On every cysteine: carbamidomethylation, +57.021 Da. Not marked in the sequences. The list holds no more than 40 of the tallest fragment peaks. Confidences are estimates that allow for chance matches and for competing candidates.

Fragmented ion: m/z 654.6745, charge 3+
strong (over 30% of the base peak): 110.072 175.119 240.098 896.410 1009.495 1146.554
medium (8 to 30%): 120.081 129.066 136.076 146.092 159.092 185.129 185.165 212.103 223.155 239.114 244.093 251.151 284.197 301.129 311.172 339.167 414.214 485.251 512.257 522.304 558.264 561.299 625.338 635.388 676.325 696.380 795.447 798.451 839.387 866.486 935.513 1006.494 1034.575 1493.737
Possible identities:
1) QQVIALYHLGYDSLADR - 99%
Formula: C88H136N24O27 | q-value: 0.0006 | Order not shown by the fragments: Q1-I4, A5-Y7, S13-D16
Ion assignments:
110.07	imm H
896.41	y8+
1009.50	y9+
1146.55	y10+
175.12	y1+
240.10	b2-NH3+
561.30	y5+
136.08	imm Y
339.17	b3-NH3+
798.45	b7-H2O+
635.39	b6-H2O+
239.11	b2-H2O+
251.15	HL internal
1493.74	y13+
935.51	b8-H2O+
301.13	YH internal
414.21	LYH internal
522.30	b5-H2O+
839.39	y7+
223.16	HL-CO internal
185.13	IA internal
485.25	ALYH internal
676.33	y6+
284.20	VIA internal

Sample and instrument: Organisms in this study: Spodoptera frugiperda and Trichoplusia ni. Conditions of this sample: strain: Sf21; material: cells; extract: tryptic peptides, high pH reversed-phase prefractionated; method: MaxQuant Andromeda peak list, HCD FTMS. Digestion: trypsin. Peaks come from MaxQuant's processed lists, in which most multiply charged fragments are given as 1+.